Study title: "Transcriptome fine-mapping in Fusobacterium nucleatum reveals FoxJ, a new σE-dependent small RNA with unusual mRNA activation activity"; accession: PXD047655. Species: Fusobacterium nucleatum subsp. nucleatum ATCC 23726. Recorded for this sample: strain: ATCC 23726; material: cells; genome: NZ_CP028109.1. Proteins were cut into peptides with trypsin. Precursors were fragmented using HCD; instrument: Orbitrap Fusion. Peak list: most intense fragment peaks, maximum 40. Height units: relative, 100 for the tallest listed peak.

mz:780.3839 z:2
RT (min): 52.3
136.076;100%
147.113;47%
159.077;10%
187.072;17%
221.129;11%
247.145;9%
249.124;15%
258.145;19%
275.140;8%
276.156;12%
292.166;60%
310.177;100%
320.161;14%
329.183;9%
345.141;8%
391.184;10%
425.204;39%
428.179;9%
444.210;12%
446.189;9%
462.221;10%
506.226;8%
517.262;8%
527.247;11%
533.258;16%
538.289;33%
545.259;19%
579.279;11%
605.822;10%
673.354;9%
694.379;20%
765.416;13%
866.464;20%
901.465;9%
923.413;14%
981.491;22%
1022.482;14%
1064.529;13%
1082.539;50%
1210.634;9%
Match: GEYKTDTAGVIDYK
Match confidence: 50%
Alternative assignments: GEYKTDTAGVLDYK (50%)
Leucine and isoleucine cannot be told apart here.
Neutral mass: 1558.753 Da
Ions assigned for the first candidate: Imm-Y (136.076), y2+ (310.177), y2-H2O+ (292.166), y10+ (1082.539), y1+ (147.113), y3+ (425.204), y4+ (538.289), y9+ (981.491), y8+ (866.464), y6+ (694.379), b2+ (187.072), y10-NH3++ (533.258), b10+ (1022.482), b9+ (923.413), y10-H2O+ (1064.529), y7+ (765.416), b5+ (579.279), a2+ (159.077), y11++ (605.822), y11+ (1210.634), internal TAGV (329.183), internal DTAG (345.141)